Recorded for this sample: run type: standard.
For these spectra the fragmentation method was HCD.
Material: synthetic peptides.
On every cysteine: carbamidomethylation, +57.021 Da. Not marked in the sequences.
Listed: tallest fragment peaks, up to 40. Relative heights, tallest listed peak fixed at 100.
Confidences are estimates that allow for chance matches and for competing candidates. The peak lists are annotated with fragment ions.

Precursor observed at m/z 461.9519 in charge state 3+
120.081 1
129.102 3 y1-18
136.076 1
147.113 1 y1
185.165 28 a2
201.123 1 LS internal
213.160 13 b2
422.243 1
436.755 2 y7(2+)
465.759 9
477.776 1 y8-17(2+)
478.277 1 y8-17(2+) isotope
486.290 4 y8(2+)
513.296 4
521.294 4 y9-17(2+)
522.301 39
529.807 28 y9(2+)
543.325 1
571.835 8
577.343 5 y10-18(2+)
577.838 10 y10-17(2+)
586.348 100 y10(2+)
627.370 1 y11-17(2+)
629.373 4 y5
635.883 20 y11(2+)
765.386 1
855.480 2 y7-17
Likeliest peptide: IVLSVSRPQTRK, 99%
Calculated monoisotopic mass: 1382.8358 Da | Bonds covered: 7 of 11 | Precursor neutral mass: 1382.834 Da